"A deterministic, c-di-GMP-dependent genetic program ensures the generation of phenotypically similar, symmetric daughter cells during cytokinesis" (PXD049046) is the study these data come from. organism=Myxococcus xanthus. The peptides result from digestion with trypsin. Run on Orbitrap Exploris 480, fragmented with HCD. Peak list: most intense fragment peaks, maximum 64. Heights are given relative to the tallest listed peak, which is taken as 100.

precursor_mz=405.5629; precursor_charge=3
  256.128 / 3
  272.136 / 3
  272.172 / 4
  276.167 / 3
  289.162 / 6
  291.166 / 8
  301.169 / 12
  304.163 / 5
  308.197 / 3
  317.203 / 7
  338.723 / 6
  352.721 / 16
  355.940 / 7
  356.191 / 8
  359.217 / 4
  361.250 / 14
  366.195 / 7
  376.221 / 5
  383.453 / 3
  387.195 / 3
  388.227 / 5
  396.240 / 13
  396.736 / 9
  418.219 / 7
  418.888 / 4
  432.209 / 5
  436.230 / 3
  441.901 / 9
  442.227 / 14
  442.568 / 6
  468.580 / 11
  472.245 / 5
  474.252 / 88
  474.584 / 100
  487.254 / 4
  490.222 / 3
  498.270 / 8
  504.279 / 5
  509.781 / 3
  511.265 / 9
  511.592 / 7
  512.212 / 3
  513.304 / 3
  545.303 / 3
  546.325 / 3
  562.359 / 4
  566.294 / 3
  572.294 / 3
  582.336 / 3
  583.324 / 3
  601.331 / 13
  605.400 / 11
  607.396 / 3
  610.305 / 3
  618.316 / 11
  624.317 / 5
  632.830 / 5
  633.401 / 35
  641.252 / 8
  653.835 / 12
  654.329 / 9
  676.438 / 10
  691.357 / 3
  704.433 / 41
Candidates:
- AKLEATPQGTAK (0.90)
Modifications: none
Formula: C52H91N15O18
Error: +0.2 ppm
Bonds covered: 4 of 11
Measured neutral mass: 1213.667 Da
Order not fixed by the main ion series: A1-A5, G9-K12
Peak labels:
  256.128 / 3 (?)
  272.136 / 3 (?)
  272.172 / 4 (?)
  276.167 / 3 (?)
  289.162 / 6 (?)
  291.166 / 8 (?)
  301.169 / 12 (y6^2)
  304.163 / 5 (?)
  308.197 / 3 (?)
  317.203 / 7 (?)
  338.723 / 6 (?)
  352.721 / 16 (?)
  355.940 / 7 (?)
  356.191 / 8 (?)
  359.217 / 4 (?)
  361.250 / 14 (?)
  366.195 / 7 (?)
  376.221 / 5 (y4)
  383.453 / 3 (?)
  387.195 / 3 (?)
  388.227 / 5 (?)
  396.240 / 13 (?)
  396.736 / 9 (?)
  418.219 / 7 (?)
  418.888 / 4 (?)
  432.209 / 5 (?)
  436.230 / 3 (?)
  441.901 / 9 (?)
  442.227 / 14 (?)
  442.568 / 6 (?)
  468.580 / 11 (?)
  472.245 / 5 (?)
  474.252 / 88 (?)
  474.584 / 100 (?)
  487.254 / 4 (y5-NH3)
  490.222 / 3 (?)
  498.270 / 8 (?)
  504.279 / 5 (y5)
  509.781 / 3 (?)
  511.265 / 9 (?)
  511.592 / 7 (?)
  512.212 / 3 (?)
  513.304 / 3 (b5)
  545.303 / 3 (?)
  546.325 / 3 (?)
  562.359 / 4 (?)
  566.294 / 3 (?)
  572.294 / 3 (?)
  582.336 / 3 (?)
  583.324 / 3 (y6-H2O)
  601.331 / 13 (y6)
  605.400 / 11 (?)
  607.396 / 3 (?)
  610.305 / 3 (?)
  618.316 / 11 (?)
  624.317 / 5 (?)
  632.830 / 5 (?)
  633.401 / 35 (?)
  641.252 / 8 (?)
  653.835 / 12 (?)
  654.329 / 9 (?)
  676.438 / 10 (?)
  691.357 / 3 (?)
  704.433 / 41 (?)